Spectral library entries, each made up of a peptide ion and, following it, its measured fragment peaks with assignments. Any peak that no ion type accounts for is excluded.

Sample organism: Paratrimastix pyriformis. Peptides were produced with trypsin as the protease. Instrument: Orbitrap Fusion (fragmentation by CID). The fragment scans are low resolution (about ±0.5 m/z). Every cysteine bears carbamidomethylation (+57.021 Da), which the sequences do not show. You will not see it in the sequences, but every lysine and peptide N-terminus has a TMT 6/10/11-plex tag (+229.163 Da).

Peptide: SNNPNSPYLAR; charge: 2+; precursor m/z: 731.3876
289.20	2	a1
317.21	7	b1
342.17	2	y3-NH3
403.21	3	a2
413.11	7	b2-H2O
431.28	12	b2
505.17	9	y4-NH3
517.21	15	a3
528.25	3	b3-NH3
545.19	41	b3
546.11	4	b3 M+1
602.19	6	y5-NH3
619.31	17	y5
620.39	2	y5 M+1
642.32	4	b4
688.25	2	y6-H2O
706.23	10	y6
722.61	100	prec-H2O++
756.31	13	b5
803.32	5	y7-NH3
820.32	4	y7
825.36	5	b6-H2O
843.37	33	b6
899.38	2	y8-H2O
917.40	51	y8
918.58	5	y8 M+1
1014.46	4	y9-NH3
1031.53	14	y9
1103.44	14	b8
1104.37	2	b8 M+1
1128.45	2	y10-NH3
1145.51	14	y10
1146.33	3	y10 M+1
1216.56	12	b9
1287.62	19	b10
1288.65	3	b10 M+1
Estimated confidence: 99%

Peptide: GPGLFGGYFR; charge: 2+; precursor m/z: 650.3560
259.19	12	a1
287.23	40	b1
305.21	22	y2-NH3
322.36	6	y2
441.22	12	b3
468.23	18	y3-NH3
526.29	22	a4
542.31	6	y4
554.28	51	b4
555.29	7	b4 M+1
582.24	14	y5-NH3
599.27	19	y5
600.14	9	y5 M+1
641.29	70	prec-H2O++
701.34	36	b5
729.39	8	y6-NH3
746.42	41	y6
758.41	27	b6
815.49	90	b7
916.45	11	y8
950.52	20	a8
978.58	98	b8
1013.60	100	y9
1097.59	18	a9
1125.79	65	b9
Estimated confidence: 99%

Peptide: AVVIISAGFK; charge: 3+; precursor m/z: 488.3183
326.31	5	y4++
363.38	13	b5++
369.94	12	y5++
376.36	42	y1
377.30	4	y1 M+1
397.96	32	b6-H2O++
406.85	16	b6++
426.36	2	y6++
433.44	89	b7-H2O++
442.42	29	b7++
470.94	100	b8++
499.40	4	b3
523.37	38	y2
524.37	8	y2 M+1
544.46	35	b9++
580.32	69	y3
581.45	13	y3 M+1
612.40	12	b4
613.41	2	b4 M+1
651.53	7	y4
725.63	12	b5
738.42	4	y5
739.46	1	y5 M+1
812.41	3	b6
940.52	4	b8
941.59	2	b8 M+1
Estimated confidence: 99%

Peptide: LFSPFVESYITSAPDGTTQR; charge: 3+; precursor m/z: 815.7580
569.03	8	b8++
707.07	59	b10++
756.37	7	y7-H2O
757.73	49	b11++
774.38	100	y7
775.42	36	y7 M+1
792.06	27	b12-H2O++
821.40	6	b5
836.66	10	b13++
845.40	21	y8
920.52	8	b6
932.42	11	y9
933.35	6	y9 M+1
1033.46	17	y10
1034.44	6	y10 M+1
1049.60	9	b7
1146.68	4	y11
1299.77	3	b9
Estimated confidence: 99%